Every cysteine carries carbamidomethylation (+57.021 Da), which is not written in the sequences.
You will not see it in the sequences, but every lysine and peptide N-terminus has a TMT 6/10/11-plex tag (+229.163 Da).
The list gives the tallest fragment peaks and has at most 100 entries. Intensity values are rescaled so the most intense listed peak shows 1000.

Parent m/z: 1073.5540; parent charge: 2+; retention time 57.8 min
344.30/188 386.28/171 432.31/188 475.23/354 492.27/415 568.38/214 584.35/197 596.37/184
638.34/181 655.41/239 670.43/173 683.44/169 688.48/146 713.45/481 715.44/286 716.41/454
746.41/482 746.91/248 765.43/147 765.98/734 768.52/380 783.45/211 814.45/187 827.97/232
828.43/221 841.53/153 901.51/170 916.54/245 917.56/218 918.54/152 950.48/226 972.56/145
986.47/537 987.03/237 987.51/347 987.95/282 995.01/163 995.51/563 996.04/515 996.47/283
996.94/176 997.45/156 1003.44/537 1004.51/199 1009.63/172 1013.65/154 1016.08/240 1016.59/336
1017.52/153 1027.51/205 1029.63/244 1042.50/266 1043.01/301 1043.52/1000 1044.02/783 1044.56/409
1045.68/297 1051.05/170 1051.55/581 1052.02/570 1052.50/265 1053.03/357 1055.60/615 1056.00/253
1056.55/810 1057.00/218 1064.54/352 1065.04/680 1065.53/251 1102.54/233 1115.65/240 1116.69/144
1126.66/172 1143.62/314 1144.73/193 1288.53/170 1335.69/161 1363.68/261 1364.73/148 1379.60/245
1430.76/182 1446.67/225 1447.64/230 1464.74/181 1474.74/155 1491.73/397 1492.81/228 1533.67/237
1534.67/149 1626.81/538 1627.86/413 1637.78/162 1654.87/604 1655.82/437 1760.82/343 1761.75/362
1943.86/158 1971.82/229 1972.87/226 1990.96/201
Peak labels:
mz,ion
492.27,y4
655.41,y5
783.45,y6
1003.44,y8
1102.54,y9
1288.53,y10
1446.67,y12
1533.67,y13
1760.82,y15
386.28,b1
1143.62,b8
1363.68,b10
1491.73,b11
746.41,b11²⁺
1654.87,b12
827.97,b12²⁺
475.23,y4-NH3
638.34,y5-NH3
765.43,y6-H2O
596.37,b3-NH3
683.44,b4-NH3
841.53,b6-NH3
1027.51,b7-NH3
1126.66,b8-NH3
1474.74,b11-NH3
1637.78,b12-NH3
1016.59,a7
1115.65,a8
1335.69,a10
986.47,b15²⁺ or y8-NH3
1064.54,precursor-H2O²⁺
1004.51,y8 isotope
1144.73,b8 isotope
1364.73,b10 isotope
1447.64,y12 isotope
1492.81,b11 isotope
1534.67,y13 isotope
1655.82,b12 isotope
1761.75,y15 isotope
Proposed peptide: RVQSGTWVGYQYPGYR
Estimated confidence: 0.99
Precursor mass error: -1.1 ppm | Share of listed intensity explained: 35% | Cleavages seen: 9 of 15 | Measured neutral mass: 2145.093 Da

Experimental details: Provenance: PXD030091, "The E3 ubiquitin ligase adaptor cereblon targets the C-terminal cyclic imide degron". The study covers Homo sapiens and Bos taurus. The study maps C-terminal cyclic imide post-translational modifications in proteins and tests whether the E3 ligase adaptor cereblon recognises them as degrons. Proteomes of tissues (red blood cells, bovine lens) and human cell lines were profiled by TMT-labelled quantitative proteomics to see how cereblon regulates these modifications globally. Sample conditions: material: eye lens; extract: tryptic peptides, high-pH reversed-phase fraction; fraction: 4. Proteins were proteolysed with trypsin. Spectra were acquired by CID fragmentation; the instrument was Orbitrap Fusion Lumos. Fragment masses are of low resolution, good to about 0.5 m/z.